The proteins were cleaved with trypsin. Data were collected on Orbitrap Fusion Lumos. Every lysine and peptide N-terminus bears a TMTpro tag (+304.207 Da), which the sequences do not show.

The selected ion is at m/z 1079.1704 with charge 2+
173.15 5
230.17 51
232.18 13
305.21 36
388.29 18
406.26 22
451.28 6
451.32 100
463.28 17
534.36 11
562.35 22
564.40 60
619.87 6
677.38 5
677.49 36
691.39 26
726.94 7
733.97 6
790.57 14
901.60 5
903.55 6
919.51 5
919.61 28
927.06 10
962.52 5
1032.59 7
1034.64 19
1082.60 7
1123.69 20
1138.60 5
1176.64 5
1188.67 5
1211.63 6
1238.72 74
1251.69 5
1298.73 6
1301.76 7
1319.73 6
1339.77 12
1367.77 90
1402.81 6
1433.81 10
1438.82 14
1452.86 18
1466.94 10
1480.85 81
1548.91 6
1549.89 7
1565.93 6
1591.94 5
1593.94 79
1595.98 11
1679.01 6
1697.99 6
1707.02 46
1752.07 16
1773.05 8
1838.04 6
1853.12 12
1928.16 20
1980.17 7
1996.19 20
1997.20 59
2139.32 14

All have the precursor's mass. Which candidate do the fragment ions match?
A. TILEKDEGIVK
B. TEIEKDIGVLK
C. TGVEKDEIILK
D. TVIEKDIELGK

The answer is C. Matched b and y ion counts: 4 for A, 6 for B, 21 for C and 4 for D.

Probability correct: 99%
Fragment ions:
305.21 → cleaved tag
406.26 → b1
451.32 → y1
463.28 → b2
534.36 → a3
562.35 → b3
564.40 → y2
619.87 → b6^2+
677.38 → internal EKD
677.49 → y3
691.39 → b4
733.97 → y7^2+
790.57 → y4
901.60 → y5-H2O
919.61 → y5
1034.64 → y6
1123.69 → b5
1238.72 → b6
1339.77 → a7
1367.77 → b7
1452.86 → a8
1466.94 → y7
1480.85 → b8
1593.94 → b9
1595.98 → y8
1679.01 → a10
1707.02 → b10
1752.07 → y10